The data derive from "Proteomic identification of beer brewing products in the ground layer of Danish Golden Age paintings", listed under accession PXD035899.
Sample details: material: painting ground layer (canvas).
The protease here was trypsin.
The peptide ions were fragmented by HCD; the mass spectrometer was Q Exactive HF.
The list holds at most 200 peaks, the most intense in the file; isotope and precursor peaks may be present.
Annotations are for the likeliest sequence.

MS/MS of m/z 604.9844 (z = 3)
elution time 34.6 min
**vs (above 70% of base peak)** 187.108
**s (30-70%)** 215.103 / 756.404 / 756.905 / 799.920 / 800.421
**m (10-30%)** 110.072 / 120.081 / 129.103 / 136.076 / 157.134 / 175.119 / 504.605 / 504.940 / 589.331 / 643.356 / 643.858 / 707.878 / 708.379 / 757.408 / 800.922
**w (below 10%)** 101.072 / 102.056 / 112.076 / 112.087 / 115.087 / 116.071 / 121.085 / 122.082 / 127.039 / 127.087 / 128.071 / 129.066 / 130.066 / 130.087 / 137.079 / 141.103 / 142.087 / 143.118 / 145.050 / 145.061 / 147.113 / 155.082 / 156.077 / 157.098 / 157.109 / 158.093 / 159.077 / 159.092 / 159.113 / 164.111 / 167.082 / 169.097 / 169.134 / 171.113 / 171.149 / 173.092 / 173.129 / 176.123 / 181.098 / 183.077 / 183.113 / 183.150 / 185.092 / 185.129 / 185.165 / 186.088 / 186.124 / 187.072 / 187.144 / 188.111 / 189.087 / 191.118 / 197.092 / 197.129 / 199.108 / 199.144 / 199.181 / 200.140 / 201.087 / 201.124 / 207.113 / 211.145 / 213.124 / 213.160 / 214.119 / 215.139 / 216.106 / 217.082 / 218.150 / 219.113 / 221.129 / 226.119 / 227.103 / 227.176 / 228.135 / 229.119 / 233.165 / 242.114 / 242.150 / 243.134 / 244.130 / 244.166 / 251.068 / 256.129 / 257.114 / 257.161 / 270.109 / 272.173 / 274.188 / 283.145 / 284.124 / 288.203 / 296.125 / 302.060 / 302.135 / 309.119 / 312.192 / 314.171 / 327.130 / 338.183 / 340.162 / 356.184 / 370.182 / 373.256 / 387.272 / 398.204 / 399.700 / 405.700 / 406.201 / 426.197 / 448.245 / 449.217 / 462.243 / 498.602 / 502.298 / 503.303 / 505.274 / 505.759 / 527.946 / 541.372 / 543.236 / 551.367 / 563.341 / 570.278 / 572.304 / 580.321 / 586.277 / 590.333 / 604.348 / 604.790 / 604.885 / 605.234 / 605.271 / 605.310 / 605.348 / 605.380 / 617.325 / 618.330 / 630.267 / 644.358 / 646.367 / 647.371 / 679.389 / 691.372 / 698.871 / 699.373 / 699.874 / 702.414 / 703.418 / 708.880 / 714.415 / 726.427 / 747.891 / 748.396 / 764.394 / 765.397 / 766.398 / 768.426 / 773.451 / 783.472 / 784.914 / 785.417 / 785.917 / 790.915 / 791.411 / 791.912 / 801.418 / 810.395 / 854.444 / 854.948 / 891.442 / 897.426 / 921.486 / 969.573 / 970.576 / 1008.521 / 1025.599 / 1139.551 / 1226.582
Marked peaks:
a2 187.108
y14 2+ 799.920
y13 2+ 756.404
y14 2+ 13C 800.421
y13 2+ 13C 756.905
b2 215.103
y11 2+ 643.356
y1 175.119
y13 3+ 504.605
y12 2+ 707.878
y14 2+ 13C2 800.922
y13 3+ 13C 504.940
y11 2+ 13C 643.858
y13 2+ 13C2 757.408
y5 589.331
y12 2+ 13C 708.379
internal AL-CO 157.134
y9 969.573
internal SP-CO 157.098
b3 302.135
y3 373.256
y4 502.298
internal VV-CO 171.149
y6 702.414
internal LS 201.124
a2 13C 188.111
internal AL 185.129
imm. E 102.056
internal VA-CO 143.118
internal SP 185.092
internal PE 227.103
y13 3+ 13C2 505.274
y7 773.451
internal PE-CO 199.108
internal LS-CO 173.129
y5-NH3 572.304
y11 2+ 13C2 644.358
y1-NH3 158.093
y12-H2O 2+ 698.871
y9 13C 970.576
internal Q[Deamidated]V 229.119
y2-NH3 257.161
y13-NH3 2+ 747.891
internal PV 197.129
y5 13C 590.333
y2 274.188
y12 2+ 13C2 708.880
imm. R-NH3 112.087
internal VV 199.144
internal VA 171.113
internal SQ[Deamidated] 217.082
internal PV-CO 169.134
y14-NH3 2+ 791.411
internal LS-H2O 183.113
y14-H2O 2+ 790.915
y4 13C 503.303
b2 13C 216.106
internal PEC[Carbamidomethyl]R 543.236
y14-NH3 2+ 13C 791.912
y13-NH3 2+ 13C 748.396
y14 2+ 13C3 801.418
y12-H2O 2+ 13C 699.373
y10 2+ 563.341
b3-H2O 284.124
y1-H2O 157.109
b2-H2O 197.092
y6 13C 703.418
internal SQ[Deamidated]-CO 189.087
y12-H2O 2+ 13C2 699.874
internal SP-H2O 167.082
y1 13C 176.123
Match: DVSPEC[Carbamidomethyl]RPVALSQ[Deamidated]VVR [99%]
Calculated monoisotopic mass: 1811.9200 Da
Precursor mass error: +6.3 ppm
Bond coverage: 13 of 15
Precursor neutral mass: 1811.931 Da